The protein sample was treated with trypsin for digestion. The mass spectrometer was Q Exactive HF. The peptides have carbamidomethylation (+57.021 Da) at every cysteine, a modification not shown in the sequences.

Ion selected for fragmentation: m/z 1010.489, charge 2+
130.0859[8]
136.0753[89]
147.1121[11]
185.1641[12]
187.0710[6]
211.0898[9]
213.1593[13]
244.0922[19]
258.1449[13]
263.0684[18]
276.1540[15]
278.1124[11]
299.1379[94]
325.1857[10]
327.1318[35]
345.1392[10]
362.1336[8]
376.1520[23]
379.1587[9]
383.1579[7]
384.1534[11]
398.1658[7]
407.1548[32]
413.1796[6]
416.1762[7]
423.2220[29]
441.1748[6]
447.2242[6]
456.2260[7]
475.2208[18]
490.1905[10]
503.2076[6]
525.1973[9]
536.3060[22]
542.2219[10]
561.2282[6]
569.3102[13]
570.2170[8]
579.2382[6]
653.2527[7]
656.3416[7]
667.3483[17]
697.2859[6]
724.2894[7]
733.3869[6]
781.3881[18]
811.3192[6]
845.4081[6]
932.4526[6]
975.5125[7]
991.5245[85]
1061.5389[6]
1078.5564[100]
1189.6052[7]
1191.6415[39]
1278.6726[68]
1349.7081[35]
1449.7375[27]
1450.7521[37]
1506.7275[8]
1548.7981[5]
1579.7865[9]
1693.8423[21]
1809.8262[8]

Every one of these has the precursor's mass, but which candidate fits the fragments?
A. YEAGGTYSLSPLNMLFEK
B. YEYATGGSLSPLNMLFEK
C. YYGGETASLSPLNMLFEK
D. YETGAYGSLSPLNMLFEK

Option C, YYGGETASLSPLNMLFEK. Matched b and y fragment ions: 11 for A, 10 for B, 18 for C and 10 for D.

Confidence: secure, 99%
Ions assigned: y1 = 147.11; y2 = 276.15; y3 = 423.22; y4 = 536.31; y5 = 667.35; y6 = 781.39; y8 = 991.52; y9 = 1078.56; y10 = 1191.64; y11 = 1278.67; y12 = 1349.71; y13 = 1450.75; y14 = 1579.79; y16 = 1693.84; b2 = 327.13; b3 = 384.15; b4 = 441.17; b5 = 570.22; y1-17 = 130.09; y2-18 = 258.14; y9-17 = 1061.54; b6-18 = 653.25; b7-18 = 724.29; b8-18 = 811.32; a2 = 299.14; a4 = 413.18; a5 = 542.22; internal-GE = 187.07; internal-GGE = 244.09; internal-YGG = 278.11; internal-PLN = 325.19; internal-GGET = 345.14; internal-YGGE = 407.15; internal-PLNM = 456.23; internal-PLNML = 569.31; imm(Y) = 136.08